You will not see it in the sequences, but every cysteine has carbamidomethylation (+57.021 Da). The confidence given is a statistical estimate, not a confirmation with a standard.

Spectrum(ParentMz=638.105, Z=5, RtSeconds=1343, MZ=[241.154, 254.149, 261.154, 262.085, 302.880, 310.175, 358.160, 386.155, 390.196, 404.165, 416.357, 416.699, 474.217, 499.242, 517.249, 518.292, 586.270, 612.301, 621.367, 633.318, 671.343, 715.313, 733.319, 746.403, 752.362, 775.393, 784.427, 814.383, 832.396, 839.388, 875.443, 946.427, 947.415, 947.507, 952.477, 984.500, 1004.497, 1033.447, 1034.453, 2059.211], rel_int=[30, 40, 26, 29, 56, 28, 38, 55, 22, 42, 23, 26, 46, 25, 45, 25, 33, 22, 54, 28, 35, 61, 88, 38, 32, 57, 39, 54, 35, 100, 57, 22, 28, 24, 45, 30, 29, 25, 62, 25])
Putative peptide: EHHLSEVQNM[+15.9949]ASEEKLEQVLSSM[+15.9949]KENK
Probability correct: 0.90
Mods: oxidation on M10 and oxidation on M23
Elemental formula: C131H216N38O50S2
Explained intensity: 56%
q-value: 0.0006
Protein match: Isocitrate dehydrogenase [NAD] subunit, mitochondrial (Idh3b, Q91VA7)
Species: Mus musculus
Residues the ladder does not order: E1-H3, S5-E6, Q8-V19, S22-M23, N26-K27
Peak annotations: 261.154 is y2, 390.196 is y3, 518.292 is y4, 752.362 is y6, 839.388 is y7, 952.477 is y8, 404.165 is b3, 517.249 is b4, 733.319 is b6, 832.396 is b7, 416.699 is b7 2+, 775.393 is y7-CH4SO, 386.155 is b3-H2O, 499.242 is b4-H2O, 586.270 is b5-H2O, 715.313 is b6-H2O, 358.160 is b6-H2O 2+, 814.383 is b7-H2O, 262.085 is int NM[+15.9949], 474.217 is int SEEK

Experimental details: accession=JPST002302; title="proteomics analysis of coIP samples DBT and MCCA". This one is from Mus musculus. Conditions of this sample: genotype: wild type; treatment: anti-MCCA antibody pull-down. The proteins had been digested by trypsin. Mass spectrometer Q Exactive, fragmentation HCD.